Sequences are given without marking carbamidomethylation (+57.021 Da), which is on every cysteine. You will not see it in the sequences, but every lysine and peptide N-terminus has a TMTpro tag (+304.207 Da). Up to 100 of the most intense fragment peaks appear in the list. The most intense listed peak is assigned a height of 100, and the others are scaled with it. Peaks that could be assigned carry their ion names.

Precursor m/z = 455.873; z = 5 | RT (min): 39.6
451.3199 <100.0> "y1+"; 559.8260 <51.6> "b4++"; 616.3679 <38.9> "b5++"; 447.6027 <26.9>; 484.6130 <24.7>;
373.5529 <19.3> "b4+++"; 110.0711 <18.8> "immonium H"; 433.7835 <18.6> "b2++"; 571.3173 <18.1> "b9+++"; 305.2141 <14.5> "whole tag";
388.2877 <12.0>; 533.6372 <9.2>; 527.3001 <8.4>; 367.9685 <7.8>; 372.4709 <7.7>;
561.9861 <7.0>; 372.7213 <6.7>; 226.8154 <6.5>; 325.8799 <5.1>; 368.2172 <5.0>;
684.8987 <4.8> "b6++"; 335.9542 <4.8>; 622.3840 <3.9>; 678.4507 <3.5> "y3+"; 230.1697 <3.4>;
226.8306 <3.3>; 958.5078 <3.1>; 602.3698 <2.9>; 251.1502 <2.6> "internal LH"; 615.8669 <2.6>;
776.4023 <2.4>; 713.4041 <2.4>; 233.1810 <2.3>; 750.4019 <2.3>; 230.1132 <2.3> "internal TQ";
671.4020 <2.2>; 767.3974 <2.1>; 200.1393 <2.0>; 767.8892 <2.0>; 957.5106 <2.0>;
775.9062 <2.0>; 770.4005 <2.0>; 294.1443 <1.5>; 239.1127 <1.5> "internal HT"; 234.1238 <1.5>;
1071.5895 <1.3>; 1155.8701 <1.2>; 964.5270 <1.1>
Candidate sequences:
- EKHDLHTQNIK	firm, 98%
Modifications: only the fixed ones; Chemical formula: C82[13C]21H170N22[15N]6O28; Share of listed intensity explained: 62%; Protein's organism: Bdellovibrio bacteriovorus; Precursor neutral mass: 2274.329 Da

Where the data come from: In terms of species, the sample is from Bdellovibrio bacteriovorus HD100. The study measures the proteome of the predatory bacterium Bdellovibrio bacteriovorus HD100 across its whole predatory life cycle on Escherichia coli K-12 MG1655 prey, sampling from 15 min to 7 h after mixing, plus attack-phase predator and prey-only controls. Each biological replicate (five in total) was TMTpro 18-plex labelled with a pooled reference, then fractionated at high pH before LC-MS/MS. Protein cleavage by trypsin. Run on Orbitrap Fusion Lumos.